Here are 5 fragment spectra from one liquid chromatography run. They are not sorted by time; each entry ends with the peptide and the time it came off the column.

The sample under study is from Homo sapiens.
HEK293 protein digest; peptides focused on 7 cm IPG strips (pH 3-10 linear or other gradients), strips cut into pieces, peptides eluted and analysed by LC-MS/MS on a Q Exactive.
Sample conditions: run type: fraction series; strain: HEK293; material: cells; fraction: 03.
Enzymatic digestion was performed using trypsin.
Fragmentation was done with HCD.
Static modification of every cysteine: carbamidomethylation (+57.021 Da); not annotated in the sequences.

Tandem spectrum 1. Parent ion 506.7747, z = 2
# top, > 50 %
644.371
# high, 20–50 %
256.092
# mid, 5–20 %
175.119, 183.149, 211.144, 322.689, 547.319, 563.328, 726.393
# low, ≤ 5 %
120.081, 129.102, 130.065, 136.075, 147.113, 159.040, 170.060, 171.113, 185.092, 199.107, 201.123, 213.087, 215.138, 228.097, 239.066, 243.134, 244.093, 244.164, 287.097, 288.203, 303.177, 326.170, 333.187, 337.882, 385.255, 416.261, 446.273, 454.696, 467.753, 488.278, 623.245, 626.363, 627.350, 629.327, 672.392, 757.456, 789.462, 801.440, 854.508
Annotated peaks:
* 159.040 = b1
* 171.113 = internal-PT-CO
* 175.119 = y1
* 183.149 = internal-PL-CO
* 199.107 = internal-PT
* 211.144 = internal-PL
* 215.138 = internal-TI
* 228.097 = a2
* 256.092 = b2
* 322.689 = y6++
* 333.187 = y3
* 446.273 = y4
* 547.319 = y5
* 626.363 = y6-H2O
* 627.350 = y6-NH3
* 644.371 = y6
* 757.456 = y7
* 854.508 = y8
Peptide matches: {"[+43.0058]-DPLPTIASR": "99%"}
Retention time: 23.2 min

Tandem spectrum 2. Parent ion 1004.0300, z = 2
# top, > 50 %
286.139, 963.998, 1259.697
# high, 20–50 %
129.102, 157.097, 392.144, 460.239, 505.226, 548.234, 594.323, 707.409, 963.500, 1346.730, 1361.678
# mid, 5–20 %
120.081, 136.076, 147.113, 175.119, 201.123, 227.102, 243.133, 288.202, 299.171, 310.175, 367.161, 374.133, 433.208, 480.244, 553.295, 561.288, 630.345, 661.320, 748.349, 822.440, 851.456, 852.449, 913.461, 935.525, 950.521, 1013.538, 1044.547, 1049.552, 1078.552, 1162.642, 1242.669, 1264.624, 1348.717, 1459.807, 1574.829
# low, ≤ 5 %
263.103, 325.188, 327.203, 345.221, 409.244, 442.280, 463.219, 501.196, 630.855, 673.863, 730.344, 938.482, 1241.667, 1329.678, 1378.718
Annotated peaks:
* 120.081 = immonium F
* 129.102 = a1
* 136.076 = immonium Y
* 147.113 = y1
* 157.097 = b1
* 201.123 = internal-LS
* 263.103 = internal-FD
* 286.139 = b2
* 299.171 = internal-IGQ
* 310.175 = y2
* 325.188 = internal-PLN
* 374.133 = internal-EFD-H2O
* 392.144 = internal-EFD
* 409.244 = y3
* 433.208 = b3
* 463.219 = internal-FDLS
* 505.226 = internal-EFDL
* 548.234 = b4
* 553.295 = internal-PLNLD
* 594.323 = y5
* 630.345 = y11++
* 661.320 = b5
* 673.863 = y12++
* 707.409 = y6
* 730.344 = b6-H2O
* 748.349 = b6
* 822.440 = y7
* 852.449 = y15-H2O++
* 935.525 = y8
* 1049.552 = y9
* 1162.642 = y10
* 1241.667 = y11-H2O
* 1242.669 = y11-NH3
* 1259.697 = y11
* 1346.730 = y12
* 1459.807 = y13
* 1574.829 = y14
Peptide matches: {"[+43.0058]-LEFDLSPLNLDIGQVYK": "99%"}
Retention time: 35.8 min

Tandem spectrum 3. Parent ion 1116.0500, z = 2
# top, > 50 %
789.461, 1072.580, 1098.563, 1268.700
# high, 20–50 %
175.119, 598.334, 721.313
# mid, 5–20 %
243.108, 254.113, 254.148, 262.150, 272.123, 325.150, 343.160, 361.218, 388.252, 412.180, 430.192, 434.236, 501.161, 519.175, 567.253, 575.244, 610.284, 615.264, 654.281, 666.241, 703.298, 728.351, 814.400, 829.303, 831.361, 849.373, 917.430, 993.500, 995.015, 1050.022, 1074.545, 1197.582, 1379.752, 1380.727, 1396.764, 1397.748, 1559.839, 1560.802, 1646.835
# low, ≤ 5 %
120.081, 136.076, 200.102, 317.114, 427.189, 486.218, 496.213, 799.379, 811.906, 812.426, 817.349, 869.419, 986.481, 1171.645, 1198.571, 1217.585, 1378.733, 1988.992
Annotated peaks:
* 120.081 = immonium F
* 136.076 = immonium Y
* 175.119 = y1
* 243.108 = b2
* 254.113 = internal-PSS-H2O
* 262.150 = y2
* 272.123 = internal-PSS
* 343.160 = internal-PSSA
* 361.218 = y3
* 427.189 = b4
* 430.192 = internal-PSSAS
* 496.213 = b5-H2O
* 567.253 = b6-H2O
* 654.281 = b7-H2O
* 789.461 = y7
* 817.349 = b8-H2O
* 986.481 = y19-NH3++
* 995.015 = y19++
* 1050.022 = y20-H2O++
* 1072.580 = y10
* 1171.645 = y11
* 1268.700 = y12
* 1378.733 = y13-H2O
* 1379.752 = y13-NH3
* 1396.764 = y13
* 1559.839 = y14
* 1646.835 = y15
* 1988.992 = y19
Peptide matches: {"[+43.0058]-AQPSSASYQPVPADPFAIVSR": "99%"}
Retention time: 30.9 min

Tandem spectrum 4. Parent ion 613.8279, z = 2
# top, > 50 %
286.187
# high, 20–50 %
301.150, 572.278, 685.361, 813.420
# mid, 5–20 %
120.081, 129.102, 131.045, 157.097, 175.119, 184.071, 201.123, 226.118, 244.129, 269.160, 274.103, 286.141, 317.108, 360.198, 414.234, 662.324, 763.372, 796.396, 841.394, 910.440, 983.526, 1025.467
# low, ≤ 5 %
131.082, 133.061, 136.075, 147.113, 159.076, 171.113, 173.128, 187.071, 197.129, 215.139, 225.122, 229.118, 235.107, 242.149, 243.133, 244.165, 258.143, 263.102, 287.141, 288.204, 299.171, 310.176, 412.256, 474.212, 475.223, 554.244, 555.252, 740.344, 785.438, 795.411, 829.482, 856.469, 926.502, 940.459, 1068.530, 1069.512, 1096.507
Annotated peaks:
* 131.045 = b1
* 175.119 = y1
* 226.118 = b2-H2O
* 244.129 = b2
* 299.171 = internal-GLQ
* 301.150 = b3
* 360.198 = y3
* 412.256 = internal-LGLQ
* 414.234 = b4
* 475.223 = y4
* 555.252 = y5-NH3
* 572.278 = y5
* 685.361 = y6
* 795.411 = y7-H2O
* 796.396 = y7-NH3
* 813.420 = y7
* 926.502 = y8
* 983.526 = y9
Peptide matches: {"[+43.0058]-SLGLQLPDGQR": "99%"}
Retention time: 26.6 min

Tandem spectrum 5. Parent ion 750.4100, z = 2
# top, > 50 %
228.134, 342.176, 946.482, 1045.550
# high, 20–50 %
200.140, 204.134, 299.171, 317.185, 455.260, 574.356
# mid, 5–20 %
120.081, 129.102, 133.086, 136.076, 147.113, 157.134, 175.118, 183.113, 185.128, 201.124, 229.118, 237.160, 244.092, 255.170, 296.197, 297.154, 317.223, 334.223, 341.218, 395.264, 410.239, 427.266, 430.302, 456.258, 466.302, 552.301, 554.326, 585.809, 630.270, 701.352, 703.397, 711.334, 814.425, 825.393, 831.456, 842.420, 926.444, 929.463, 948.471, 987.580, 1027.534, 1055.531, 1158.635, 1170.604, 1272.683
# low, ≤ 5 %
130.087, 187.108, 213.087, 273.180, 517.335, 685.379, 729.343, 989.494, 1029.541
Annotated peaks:
* 129.102 = y1-H2O
* 130.087 = y1-NH3
* 147.113 = y1
* 183.113 = internal-SL-H2O
* 187.108 = y2-NH3
* 200.140 = a2
* 201.124 = internal-SL
* 204.134 = y2
* 228.134 = b2
* 244.092 = internal-DQ
* 341.218 = internal-LNI
* 342.176 = b3
* 427.266 = a4
* 430.302 = y4
* 455.260 = b4
* 517.335 = y5
* 554.326 = b5
* 574.356 = y6
* 703.397 = y7
* 814.425 = y8-NH3
* 831.456 = y8
* 929.463 = y9-NH3
* 946.482 = y9
* 1027.534 = y10-H2O
* 1045.550 = y10
* 1158.635 = y11
* 1272.683 = y12
Peptide matches: {"[+43.0058]-ALNIVDQEGSLLGK": "99%"}
Retention time: 31.6 min